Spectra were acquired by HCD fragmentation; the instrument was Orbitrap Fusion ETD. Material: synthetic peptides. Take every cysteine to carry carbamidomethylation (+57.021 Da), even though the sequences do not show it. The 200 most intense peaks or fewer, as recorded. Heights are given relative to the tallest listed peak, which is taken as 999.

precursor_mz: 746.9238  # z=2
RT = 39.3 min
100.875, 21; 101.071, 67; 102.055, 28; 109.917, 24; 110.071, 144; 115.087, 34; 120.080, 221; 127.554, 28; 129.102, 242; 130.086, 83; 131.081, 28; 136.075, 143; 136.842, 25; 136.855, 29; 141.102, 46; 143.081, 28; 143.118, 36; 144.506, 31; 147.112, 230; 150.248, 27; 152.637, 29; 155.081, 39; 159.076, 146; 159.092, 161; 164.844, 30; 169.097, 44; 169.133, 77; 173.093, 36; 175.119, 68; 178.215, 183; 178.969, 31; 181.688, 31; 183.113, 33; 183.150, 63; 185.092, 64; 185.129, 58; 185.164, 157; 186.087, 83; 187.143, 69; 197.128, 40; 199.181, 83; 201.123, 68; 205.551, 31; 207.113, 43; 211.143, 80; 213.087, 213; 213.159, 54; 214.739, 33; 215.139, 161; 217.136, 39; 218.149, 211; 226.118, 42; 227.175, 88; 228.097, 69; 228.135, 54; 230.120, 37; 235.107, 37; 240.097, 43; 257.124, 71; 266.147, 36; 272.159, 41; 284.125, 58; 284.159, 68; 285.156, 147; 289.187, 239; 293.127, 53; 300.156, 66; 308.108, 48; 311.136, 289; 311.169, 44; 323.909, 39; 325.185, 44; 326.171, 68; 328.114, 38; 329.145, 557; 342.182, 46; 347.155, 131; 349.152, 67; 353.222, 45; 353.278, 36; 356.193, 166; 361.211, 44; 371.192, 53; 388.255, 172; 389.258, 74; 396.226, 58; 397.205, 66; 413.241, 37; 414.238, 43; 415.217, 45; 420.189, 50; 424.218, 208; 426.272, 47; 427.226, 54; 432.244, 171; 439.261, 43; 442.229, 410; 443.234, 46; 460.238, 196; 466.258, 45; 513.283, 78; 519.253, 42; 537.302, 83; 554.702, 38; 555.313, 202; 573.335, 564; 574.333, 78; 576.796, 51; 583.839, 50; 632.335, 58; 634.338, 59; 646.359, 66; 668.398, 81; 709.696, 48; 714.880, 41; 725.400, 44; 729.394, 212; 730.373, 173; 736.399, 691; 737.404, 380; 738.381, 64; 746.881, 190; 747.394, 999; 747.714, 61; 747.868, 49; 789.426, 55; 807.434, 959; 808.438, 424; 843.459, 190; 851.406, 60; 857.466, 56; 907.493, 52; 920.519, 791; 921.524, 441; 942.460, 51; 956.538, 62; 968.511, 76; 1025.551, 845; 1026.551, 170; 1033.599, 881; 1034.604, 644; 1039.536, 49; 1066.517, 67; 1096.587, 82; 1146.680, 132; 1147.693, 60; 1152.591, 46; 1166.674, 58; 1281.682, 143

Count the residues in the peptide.
15 residues.

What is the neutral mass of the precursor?
First m/z − 1.00728, then × 2: 1491.833 Da.

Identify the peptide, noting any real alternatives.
{"ASSTILLAYGQVAAK": 0.99}

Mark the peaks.
807.434 (y8); 1033.599 (y10); 920.519 (b9); 736.399 (y7); 1034.604 (y10 M+1); 329.145 (b4-H2O); 921.524 (b9 M+1); 808.438 (y8 M+1); 442.229 (b5-H2O); 737.404 (y7 M+1); 129.102 (y1-H2O); 289.187 (y3); 147.112 (y1); 218.149 (y2); 555.313 (b6-H2O); 460.238 (b5); 388.255 (y4); 432.244 (a5); 356.193 (int GQVA); 215.139 (int TI); 285.156 (int GQV); 159.076 (b2); 136.075 (Y immonium); 1146.680 (y11); 347.155 (b4); 227.175 (int IL); 186.087 (int GQ); 130.086 (y1-NH3); 199.181 (int IL-CO); 668.398 (b7-H2O); 389.258 (y4 M+1); 187.143 (int TI-CO); 228.097 (b3-H2O); 201.123 (y2-NH3); 349.152 (int YGQ); 101.071 (Q immonium); 1147.693 (y11 M+1); 185.129 (int LA); 228.135 (int QV); 420.189 (int AYGQ); 443.234 (b5-H2O M+1); 207.113 (int AY-CO); 272.159 (y3-NH3); 197.128 (int TI-H2O); 235.107 (int AY); 115.087 (int AA-CO); 131.081 (a2); 143.081 (int AA)

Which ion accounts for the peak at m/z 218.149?
For m/z 218.149, the assignment is y2: the last 2 residues (AK), charge 1+.

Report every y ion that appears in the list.
y1, y2, y3, y4, y7, y8, y10 and y11.